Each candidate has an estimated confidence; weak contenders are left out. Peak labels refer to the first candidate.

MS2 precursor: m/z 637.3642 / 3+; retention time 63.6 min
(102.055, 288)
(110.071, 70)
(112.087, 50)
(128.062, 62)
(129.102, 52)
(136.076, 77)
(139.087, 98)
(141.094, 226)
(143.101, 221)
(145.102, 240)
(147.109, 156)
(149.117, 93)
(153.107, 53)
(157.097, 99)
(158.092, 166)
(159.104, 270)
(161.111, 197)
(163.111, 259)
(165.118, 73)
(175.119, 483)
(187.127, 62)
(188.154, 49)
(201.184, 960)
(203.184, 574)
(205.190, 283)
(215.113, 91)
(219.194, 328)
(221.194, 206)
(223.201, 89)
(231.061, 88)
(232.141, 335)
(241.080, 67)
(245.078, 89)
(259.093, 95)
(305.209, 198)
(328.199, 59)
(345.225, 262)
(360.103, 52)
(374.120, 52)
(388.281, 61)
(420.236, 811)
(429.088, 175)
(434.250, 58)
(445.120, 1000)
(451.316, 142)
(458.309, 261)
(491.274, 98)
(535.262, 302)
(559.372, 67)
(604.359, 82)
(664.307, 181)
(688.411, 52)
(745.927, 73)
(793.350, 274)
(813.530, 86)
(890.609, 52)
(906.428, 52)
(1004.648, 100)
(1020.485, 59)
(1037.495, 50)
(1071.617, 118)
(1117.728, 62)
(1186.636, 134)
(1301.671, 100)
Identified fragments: y1 at 175.12, y2 at 232.14, y3 at 345.23, y4 at 458.31, y5 at 890.61, y6 at 1004.65, y7 at 1117.73, y7++ at 559.37, y9++ at 688.41, y10++ at 745.93, b1 at 420.24, b2 at 535.26, b3 at 664.31, b4 at 793.35, b5 at 906.43, b6 at 1020.49, y1-NH3 at 158.09, y2-NH3 at 215.11, y3-NH3 at 328.20, internal-DEE at 374.12, imm E at 102.06, imm R-NH3 at 112.09, cleaved tag at 305.21
ID: [+304.2054]-N[+0.9840]DEELNK[+304.2054]LLGR
Est. probability: 99%
Runners-up: n/a
PTMs: an iTRAQ 8-plex tag on the N-terminus, deamidation on N1 and an iTRAQ 8-plex tag on K7; Precursor mass error: -1.2 ppm; Share of listed intensity explained: 37%; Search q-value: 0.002; Precursor neutral mass: 1909.071 Da

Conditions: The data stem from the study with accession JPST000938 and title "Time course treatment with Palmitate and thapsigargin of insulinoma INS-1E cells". Sample from Rattus rattus. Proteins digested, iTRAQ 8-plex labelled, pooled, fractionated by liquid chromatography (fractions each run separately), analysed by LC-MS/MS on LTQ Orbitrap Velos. Sample conditions: material: INS-1E insulinoma cells; strain: INS-1E. Peptides were generated by digestion with trypsin. Note that the data were acquired on LTQ Orbitrap Velos with HCD fragmentation.